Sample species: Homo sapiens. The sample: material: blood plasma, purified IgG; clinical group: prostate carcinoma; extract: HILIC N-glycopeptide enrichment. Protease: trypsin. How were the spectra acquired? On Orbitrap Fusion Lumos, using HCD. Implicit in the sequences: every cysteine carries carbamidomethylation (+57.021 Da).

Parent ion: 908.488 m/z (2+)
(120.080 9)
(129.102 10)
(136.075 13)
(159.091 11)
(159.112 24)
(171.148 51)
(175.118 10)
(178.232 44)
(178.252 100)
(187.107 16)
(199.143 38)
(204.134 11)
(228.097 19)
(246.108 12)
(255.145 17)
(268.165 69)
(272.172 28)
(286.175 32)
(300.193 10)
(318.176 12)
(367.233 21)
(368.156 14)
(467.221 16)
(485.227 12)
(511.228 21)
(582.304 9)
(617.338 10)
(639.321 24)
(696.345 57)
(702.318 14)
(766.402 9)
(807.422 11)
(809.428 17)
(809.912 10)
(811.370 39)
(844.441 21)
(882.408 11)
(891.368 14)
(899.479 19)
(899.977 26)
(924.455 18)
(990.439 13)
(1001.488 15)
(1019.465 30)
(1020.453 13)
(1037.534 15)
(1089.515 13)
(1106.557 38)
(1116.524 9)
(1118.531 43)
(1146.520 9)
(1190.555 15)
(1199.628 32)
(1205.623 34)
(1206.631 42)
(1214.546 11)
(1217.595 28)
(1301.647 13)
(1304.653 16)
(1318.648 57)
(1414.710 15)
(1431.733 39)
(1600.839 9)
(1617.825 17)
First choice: VVSVLTVVHQDWLNGK, carrying a sodium ion in place of a proton (+21.982 Da) at an undetermined site
Reliability: 0.90
Alternatives: -
Taxon: Homo sapiens
Observed mass: 1814.961 Da
Assigned peaks:
| m/z | ion |
|---|---|
| 129.102 | y1-H2O |
| 159.091 | immonium W |
| 171.148 | a2 |
| 187.107 | y2-NH3 |
| 199.143 | b2 |
| 204.134 | y2 |
| 268.165 | b3-H2O |
| 286.175 | b3 |
| 300.193 | int. SVL |
| 318.176 | y3 |
| 367.233 | b4-H2O |
| 617.338 | y5 |
| 882.408 | y7 |
| 899.479 | p-H2O(2+) |
| 899.977 | p-NH3(2+) |
| 1019.465 | y8 |
| 1118.531 | y9 |
| 1199.628 | b11 |
| 1217.595 | y10 |
| 1318.648 | y11 |
| 1414.710 | y12-NH3 |
| 1431.733 | y12 |
| 1617.825 | y14 |